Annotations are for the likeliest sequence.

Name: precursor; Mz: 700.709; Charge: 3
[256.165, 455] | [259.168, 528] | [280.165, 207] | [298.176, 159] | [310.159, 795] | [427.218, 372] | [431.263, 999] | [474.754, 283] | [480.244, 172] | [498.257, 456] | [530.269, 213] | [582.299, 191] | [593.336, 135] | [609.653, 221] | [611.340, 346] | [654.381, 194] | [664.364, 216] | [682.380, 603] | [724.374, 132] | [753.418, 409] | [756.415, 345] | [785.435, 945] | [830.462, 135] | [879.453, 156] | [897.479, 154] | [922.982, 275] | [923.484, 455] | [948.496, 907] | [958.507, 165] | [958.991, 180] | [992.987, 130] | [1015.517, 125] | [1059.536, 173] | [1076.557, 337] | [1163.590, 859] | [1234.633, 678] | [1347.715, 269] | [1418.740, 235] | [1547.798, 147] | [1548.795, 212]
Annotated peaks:
| m/z | ion |
|---|---|
| 431.26 | y4 |
| 785.44 | y5 |
| 948.50 | y6 |
| 474.75 | y6++ |
| 1076.56 | y7 |
| 1163.59 | y8 |
| 582.30 | y8++ |
| 1234.63 | y9 |
| 1347.72 | y10 |
| 1418.74 | y11 |
| 1547.80 | y12 |
| 922.98 | y15++ |
| 958.51 | y16++ |
| 256.17 | b3 |
| 682.38 | b7 |
| 753.42 | b8 |
| 1059.54 | y7-NH3 |
| 530.27 | y7-NH3++ |
| 664.36 | b7-H2O |
| 654.38 | a7 |
| 280.17 | internal PSI-H2O |
| 298.18 | internal PSI |
| 427.22 | internal PSIE |
| 498.26 | internal PSIEA |
| 611.34 | internal PSIEAL |
| 923.48 | y15++ isotope |
| 1548.80 | y12 isotope |
Leading candidate: AIAPSIEALASQYK[Biotin]GQVK
Probability: 0.90
Alternatives: n/a
Theoretical neutral mass: 2099.1085 Da
Intensity explained: 77%
Backbone bonds with an ion: 11 of 17
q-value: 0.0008
Protein: Thioredoxin (trxA, A0A4Y6AKC0)

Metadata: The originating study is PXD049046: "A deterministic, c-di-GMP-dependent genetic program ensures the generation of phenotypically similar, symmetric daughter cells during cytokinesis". The origin of the sample is Myxococcus xanthus. Proteins were proteolysed with trypsin. MS2 spectra: HCD, acquired on Orbitrap Exploris 480.